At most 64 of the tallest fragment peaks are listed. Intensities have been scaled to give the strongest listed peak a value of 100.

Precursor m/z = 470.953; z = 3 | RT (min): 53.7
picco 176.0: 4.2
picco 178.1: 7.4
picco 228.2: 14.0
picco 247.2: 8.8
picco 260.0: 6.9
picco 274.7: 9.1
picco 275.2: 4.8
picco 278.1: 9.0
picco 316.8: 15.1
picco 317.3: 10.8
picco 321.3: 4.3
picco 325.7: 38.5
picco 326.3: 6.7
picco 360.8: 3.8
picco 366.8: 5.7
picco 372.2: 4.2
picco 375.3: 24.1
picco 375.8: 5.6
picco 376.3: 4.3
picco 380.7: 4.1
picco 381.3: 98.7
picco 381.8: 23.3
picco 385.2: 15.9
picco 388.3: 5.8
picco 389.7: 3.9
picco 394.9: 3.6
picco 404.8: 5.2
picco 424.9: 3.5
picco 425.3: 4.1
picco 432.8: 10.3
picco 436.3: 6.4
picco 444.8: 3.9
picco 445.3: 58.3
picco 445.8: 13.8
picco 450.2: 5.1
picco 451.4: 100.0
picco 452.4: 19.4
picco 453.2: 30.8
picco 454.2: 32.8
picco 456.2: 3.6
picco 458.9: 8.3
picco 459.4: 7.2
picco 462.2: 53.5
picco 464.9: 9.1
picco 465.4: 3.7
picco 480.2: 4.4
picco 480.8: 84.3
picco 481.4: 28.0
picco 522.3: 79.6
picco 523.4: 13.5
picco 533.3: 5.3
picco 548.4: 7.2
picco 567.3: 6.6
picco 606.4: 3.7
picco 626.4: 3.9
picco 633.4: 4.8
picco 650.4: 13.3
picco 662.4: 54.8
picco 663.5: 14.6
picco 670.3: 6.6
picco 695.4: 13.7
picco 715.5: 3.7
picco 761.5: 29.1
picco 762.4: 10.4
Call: (tmtpro)-EVEVQAK(tmtpro) (99%)
Intensity explained: 58% | Source protein: pre-rRNA 2'-O-ribose RNA methyltransferase FTSJ3 (FTSJ3, Q8IY81) | Location: 219-225 | Protein's organism: Homo sapiens | Precursor neutral mass: 1409.837 Da
Matched peaks:
y1	451.4
y2	522.3
y3	650.4
y3^2+	325.7
y4^2+	375.3
b2	533.3
b3	662.4
b4	761.5
b4^2+	381.3
b5^2+	445.3
b6^2+	480.8
y1 iso1	452.4
y2 iso1	523.4
b3 iso1	663.5
b4 iso1	762.4

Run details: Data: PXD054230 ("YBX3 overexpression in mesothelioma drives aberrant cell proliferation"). Species: Homo sapiens. Sample conditions: material: cultured cells; extract: OOPS interface (RNA-bound proteins); mixed conditions: mesothelioma patient-derived cell lines 7T, 8T, 13T and healthy primary control cells. Digestion of the proteins employed trypsin. Acquisition: CID on Orbitrap Fusion Lumos. The fragment scans are low resolution (about ±0.5 m/z).